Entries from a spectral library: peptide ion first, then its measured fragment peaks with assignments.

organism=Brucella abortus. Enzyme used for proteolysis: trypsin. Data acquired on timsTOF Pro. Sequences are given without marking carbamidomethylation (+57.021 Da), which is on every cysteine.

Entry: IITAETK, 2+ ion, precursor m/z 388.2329
549.287 : 100 y(5) | 662.372 : 40 y(6) | 359.193 : 36 y(3)-18 | 448.241 : 30 y(4) | 248.160 : 28 y(2)
662.308 : 18 | 531.282 : 16 y(5)-18 | 377.205 : 15 y(3) | 644.360 : 15 y(6)-18 | 302.134 : 10 internal TAE
559.271 : 9 | 415.219 : 8 internal ITAE | 505.264 : 6 | 341.181 : 6 | 385.172 : 6
231.140 : 5 | 434.242 : 5 | 396.233 : 4 | 430.229 : 4 y(4)-18 | 286.147 : 4
325.200 : 4 | 249.096 : 4 | 322.180 : 4 | 240.173 : 4 | 632.343 : 4
662.337 : 4 | 230.146 : 4 y(2)-18 | 664.311 : 4 | 284.126 : 4 internal TAE-18 | 354.196 : 4
360.160 : 4 | 435.180 : 4 | 324.187 : 4 | 480.249 : 3 | 514.256 : 3
531.261 : 3 | 274.139 : 3 | 550.321 : 3 | 644.297 : 3 | 302.123 : 3
422.245 : 3 | 330.131 : 3 | 418.045 : 3 | 581.254 : 3 | 647.340 : 3
274.188 : 3 | 619.357 : 3 | 332.171 : 3 | 429.270 : 3 | 458.238 : 3
461.246 : 3 | 258.111 : 3 | 284.112 : 3 | 357.176 : 3 | 370.225 : 3
375.190 : 3 | 487.253 : 3 | 547.290 : 3 | 367.166 : 3 | 421.192 : 3
444.202 : 3 | 662.259 : 3 | 654.284 : 3 | 404.239 : 2 | 514.295 : 2
601.416 : 2 | 646.373 : 2 | 567.365 : 2 | 581.323 : 2 | 639.375 : 2
499.259 : 2 | 232.133 : 2 | 532.393 : 2 | 622.336 : 2 | 344.568 : 1
443.188 : 1 | 551.265 : 1 | 560.547 : 1 | 627.339 : 1 | 360.714 : 1
379.065 : 1 | 399.211 : 1 | 550.815 : 1 | 551.447 : 1
Confidence: near certain